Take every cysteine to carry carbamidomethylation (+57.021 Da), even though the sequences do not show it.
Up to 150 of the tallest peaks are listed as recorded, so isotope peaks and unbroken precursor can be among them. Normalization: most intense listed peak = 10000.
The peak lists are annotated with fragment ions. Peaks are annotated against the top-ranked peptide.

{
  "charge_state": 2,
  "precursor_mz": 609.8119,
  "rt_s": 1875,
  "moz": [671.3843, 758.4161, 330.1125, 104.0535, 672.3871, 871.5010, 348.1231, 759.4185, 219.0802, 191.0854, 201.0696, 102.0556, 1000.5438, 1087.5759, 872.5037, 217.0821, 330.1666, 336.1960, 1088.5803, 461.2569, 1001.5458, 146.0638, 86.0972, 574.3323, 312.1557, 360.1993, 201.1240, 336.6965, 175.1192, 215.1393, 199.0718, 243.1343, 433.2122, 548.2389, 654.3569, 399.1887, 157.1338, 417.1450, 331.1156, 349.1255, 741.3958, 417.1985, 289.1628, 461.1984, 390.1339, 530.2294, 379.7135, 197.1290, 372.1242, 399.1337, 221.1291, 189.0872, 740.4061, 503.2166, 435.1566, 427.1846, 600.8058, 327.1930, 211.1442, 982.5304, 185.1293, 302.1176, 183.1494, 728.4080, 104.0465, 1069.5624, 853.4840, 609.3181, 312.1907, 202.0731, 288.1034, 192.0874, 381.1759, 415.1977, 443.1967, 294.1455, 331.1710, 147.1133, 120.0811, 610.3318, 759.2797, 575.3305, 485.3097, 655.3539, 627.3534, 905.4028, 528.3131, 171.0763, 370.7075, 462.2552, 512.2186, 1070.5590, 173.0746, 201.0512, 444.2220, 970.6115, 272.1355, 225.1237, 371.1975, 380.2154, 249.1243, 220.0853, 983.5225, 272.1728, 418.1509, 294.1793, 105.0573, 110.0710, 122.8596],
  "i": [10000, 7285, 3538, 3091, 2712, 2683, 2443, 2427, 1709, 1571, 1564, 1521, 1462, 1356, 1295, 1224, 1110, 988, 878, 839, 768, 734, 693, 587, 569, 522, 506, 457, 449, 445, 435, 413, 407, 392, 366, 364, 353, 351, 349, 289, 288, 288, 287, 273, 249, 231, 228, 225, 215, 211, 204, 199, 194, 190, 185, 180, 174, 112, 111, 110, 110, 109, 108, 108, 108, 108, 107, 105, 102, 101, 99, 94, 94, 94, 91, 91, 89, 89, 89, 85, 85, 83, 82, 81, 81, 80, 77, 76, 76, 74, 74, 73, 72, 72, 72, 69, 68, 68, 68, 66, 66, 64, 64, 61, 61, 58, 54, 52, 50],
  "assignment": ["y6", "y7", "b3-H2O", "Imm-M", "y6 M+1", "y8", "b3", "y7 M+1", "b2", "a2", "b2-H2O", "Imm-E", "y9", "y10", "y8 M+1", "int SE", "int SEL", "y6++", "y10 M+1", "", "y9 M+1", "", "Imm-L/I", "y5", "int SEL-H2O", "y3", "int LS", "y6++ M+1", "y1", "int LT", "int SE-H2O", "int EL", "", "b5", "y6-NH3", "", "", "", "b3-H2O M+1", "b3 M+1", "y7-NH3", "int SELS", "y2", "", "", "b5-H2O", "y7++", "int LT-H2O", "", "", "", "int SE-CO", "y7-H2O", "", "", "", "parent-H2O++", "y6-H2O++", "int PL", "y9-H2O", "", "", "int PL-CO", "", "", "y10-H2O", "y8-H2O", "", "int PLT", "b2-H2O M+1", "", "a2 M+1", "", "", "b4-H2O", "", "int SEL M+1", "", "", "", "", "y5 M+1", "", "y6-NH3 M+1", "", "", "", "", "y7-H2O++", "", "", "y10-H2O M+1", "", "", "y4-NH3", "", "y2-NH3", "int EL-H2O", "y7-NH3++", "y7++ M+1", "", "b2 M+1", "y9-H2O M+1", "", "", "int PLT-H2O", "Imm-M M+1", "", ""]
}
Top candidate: MSELSPLTANR
Confidence: 99%
Chemical formula: C50H87N15O18S; Theoretical neutral mass: 1217.6074 Da; Share of listed intensity explained: 90%; Source protein: 5-carboxymethyl-2-hydroxymuconate semialdehyde dehydrogenase (hpaE, A0A6L9JJ76); Organism: Photorhabdus laumondii

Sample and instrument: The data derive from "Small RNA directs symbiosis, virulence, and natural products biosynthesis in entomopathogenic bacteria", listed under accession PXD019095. This one is from Photorhabdus laumondii. The study examines how the Hfq-dependent small RNA ArcZ controls specialized metabolite production in entomopathogenic bacteria by base-pairing with the mRNA of the repressor HexA. Label-free proteomics of bacterial cell pellets was used alongside transcriptomics to describe the regulon. Protease: trypsin. Acquired on Q Exactive.